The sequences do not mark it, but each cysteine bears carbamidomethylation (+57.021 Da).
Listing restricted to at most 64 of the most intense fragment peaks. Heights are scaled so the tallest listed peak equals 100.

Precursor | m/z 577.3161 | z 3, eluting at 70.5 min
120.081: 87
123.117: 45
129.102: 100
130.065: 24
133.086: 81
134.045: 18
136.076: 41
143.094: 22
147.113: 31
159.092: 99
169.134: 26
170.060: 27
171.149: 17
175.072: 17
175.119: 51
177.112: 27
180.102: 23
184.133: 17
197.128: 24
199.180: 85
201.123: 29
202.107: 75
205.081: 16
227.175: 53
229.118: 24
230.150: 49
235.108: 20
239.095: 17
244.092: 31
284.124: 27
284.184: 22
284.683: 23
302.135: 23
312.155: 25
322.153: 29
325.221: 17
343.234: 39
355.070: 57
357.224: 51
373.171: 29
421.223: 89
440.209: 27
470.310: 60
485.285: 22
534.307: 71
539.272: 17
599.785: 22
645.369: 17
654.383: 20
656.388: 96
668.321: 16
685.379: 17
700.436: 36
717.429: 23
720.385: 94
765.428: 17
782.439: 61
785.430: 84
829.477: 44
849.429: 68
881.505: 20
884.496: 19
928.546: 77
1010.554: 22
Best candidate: TKLPVDQVEWLVM(+15.99)R [0.99]
Monoisotopic mass: 1728.9233 Da | Share of listed intensity explained: 42% | Bond coverage: 10 of 13 | Protein match: 26S proteasome subunit like protein (Esi_0280_0027, D7FUW8) | Protein's organism: Ectocarpus siliculosus
Ion assignments: 175.119 y1, 322.153 y2, 421.223 y3, 534.307 y4, 720.385 y5, 849.429 y6, 230.150 b2, 343.234 b3, 654.383 b6, 782.439 b7, 881.505 b8, 1010.554 b9, 357.224 y3-64, 470.310 y4-64, 656.388 y5-64, 785.430 y6-64, 884.496 y7-64, 325.221 b3-18, 312.155 internal-PVD, 668.321 internal-PVDQVE, 159.092 immonium W

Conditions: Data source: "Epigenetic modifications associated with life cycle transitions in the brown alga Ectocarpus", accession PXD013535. The origin of the sample is Ectocarpus siliculosus. The peptides result from digestion with trypsin. Instrument and fragmentation method: Q Exactive HF-X, HCD.